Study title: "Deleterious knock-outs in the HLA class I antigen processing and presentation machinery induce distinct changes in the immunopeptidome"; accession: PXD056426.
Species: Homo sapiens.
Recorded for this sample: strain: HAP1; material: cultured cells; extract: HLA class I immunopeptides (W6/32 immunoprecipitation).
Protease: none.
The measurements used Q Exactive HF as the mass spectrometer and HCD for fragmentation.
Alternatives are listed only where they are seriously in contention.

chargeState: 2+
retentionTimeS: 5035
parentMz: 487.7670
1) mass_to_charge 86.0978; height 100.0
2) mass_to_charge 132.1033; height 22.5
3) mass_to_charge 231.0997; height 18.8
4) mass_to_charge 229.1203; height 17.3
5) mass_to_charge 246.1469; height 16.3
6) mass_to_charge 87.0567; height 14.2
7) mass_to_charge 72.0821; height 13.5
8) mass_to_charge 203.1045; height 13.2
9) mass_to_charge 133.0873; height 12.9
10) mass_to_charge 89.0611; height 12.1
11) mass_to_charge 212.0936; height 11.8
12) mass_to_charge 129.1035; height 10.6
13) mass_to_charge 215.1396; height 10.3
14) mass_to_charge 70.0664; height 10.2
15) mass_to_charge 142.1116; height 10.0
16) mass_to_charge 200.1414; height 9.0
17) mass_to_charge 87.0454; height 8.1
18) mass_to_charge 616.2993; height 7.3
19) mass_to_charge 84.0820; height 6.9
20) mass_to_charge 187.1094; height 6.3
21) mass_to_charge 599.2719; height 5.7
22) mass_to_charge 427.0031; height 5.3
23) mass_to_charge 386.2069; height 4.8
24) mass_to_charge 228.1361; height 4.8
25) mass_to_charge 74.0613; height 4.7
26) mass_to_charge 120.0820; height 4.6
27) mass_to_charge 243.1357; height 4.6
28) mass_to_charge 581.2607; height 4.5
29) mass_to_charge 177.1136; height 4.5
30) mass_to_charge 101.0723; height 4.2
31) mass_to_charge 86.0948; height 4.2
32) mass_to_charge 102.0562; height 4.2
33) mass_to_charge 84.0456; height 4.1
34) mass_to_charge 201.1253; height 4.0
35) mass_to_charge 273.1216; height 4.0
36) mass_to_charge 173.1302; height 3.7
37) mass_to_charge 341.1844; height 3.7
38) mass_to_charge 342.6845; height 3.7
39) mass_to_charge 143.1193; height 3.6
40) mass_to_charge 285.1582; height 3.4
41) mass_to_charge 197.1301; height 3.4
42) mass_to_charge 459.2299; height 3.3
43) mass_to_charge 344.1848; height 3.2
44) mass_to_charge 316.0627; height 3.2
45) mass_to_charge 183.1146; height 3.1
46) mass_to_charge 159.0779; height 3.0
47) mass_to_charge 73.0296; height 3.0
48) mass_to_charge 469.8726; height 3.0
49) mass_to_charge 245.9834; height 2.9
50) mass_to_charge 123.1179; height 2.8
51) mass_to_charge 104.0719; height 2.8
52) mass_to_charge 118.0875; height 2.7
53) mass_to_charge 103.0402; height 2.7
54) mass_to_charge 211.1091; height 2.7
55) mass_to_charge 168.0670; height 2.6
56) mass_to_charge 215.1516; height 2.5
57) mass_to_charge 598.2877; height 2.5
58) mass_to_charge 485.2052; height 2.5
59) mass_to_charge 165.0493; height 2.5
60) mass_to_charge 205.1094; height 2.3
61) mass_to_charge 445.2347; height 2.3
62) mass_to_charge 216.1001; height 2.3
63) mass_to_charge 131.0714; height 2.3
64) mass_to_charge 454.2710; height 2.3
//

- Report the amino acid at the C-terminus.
  It is leucine or isoleucine (L/I).

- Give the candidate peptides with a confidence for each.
  TEITNGINL (prob. 0.99)

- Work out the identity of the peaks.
  - y1, 132.1033
- y2, 246.1469
- b2, 231.0997
- b3, 344.1848
- b4, 445.2347
- b6, 616.2993
- y2-H2O, 228.1361
- y2-NH3, 229.1203
- b6-H2O, 598.2877
- b6-NH3, 599.2719
- a1, 74.0613
- a2, 203.1045
- IT-H2O internal, 197.1301
- IT internal, 215.1396
- TN internal, 216.1001
- EI internal, 243.1357
- TNG internal, 273.1216
- NGI internal, 285.1582
- ITNG internal, 386.2069
- immonium E-H2O, 84.0456
- immonium L/I, 86.0978
- immonium N, 87.0567
- immonium E, 102.0562

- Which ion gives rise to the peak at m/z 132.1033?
  The signal at m/z 132.1033 is annotated y1: the last residue (L), charge 1+.